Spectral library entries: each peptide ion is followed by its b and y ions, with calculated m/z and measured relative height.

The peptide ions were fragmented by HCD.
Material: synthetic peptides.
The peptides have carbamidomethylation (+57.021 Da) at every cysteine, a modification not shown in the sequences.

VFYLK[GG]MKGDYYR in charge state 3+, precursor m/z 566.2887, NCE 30
175.119 2 y1
247.144 13 b2
410.207 2 b3
466.718 1 y7++
501.246 7 y3
587.787 27 y8++
644.329 33 y9++
673.294 13 y5
725.861 100 y10++
799.395 45 y11++
801.389 8 y6
932.429 11 y7
1174.567 4 y8

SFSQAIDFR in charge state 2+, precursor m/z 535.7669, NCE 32
175.119 8 y1
235.108 41 b2
322.140 6 b3
322.187 94 y2
418.717 2 y7++
437.214 22 y3
450.198 1 b4
521.235 4 b5
550.298 28 y4
621.336 69 y5
749.394 21 y6
836.426 100 y7

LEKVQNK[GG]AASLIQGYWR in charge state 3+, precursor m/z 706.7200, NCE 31
175.119 11 y1
243.134 15 b2
355.174 4 y5++
361.198 9 y2
371.229 5 b3
411.716 3 y6++
470.297 16 b4
477.772 5 b7++
513.291 5 b8++
524.262 6 y3
548.809 5 b9++
581.283 62 y4
592.325 7 b10++
598.356 11 b5
648.867 13 b11++
703.881 2 y11++
705.409 5 b12++
709.342 100 y5
712.399 10 b6
760.902 4 y12++
822.426 74 y6
935.510 25 y7
938.513 15 y15++
954.537 6 b7
1003.034 5 y16++
1022.542 49 y8
1025.574 6 b8
1093.579 43 y9
1096.611 5 b9
1164.616 16 y10
1183.643 4 b10
1296.727 5 b11

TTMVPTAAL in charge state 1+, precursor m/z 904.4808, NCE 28
203.103 3 b2
274.176 3 y3
334.143 18 b3
375.224 2 y4
433.212 14 b4
472.277 100 y5
530.264 2 b5
571.345 8 y6
702.349 7 b7
773.386 6 b8

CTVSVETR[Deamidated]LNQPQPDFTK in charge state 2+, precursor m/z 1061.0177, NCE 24
147.113 1 y1
248.160 13 y2
262.086 7 b2
361.154 13 b3
395.229 8 y3
448.186 10 b4
547.254 7 b5
607.309 73 y5
676.297 12 b6
735.367 2 y6
777.345 7 b7
832.420 100 y7
880.944 3 y15++
934.430 9 b8
960.479 13 y8
1047.514 9 b9
1074.521 39 y9
1161.557 9 b10
1187.605 38 y10
1289.615 28 b11
1344.691 10 y11
1445.738 16 y12
1514.727 9 b13
1574.781 20 y13
1673.849 2 y14
1760.881 6 y15

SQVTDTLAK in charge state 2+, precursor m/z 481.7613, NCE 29
147.113 4 y1
216.098 80 b2
218.150 8 y2
315.166 7 b3
324.682 1 y6++
331.234 4 y3
432.282 10 y4
547.309 9 y5
648.356 55 y6
747.425 100 y7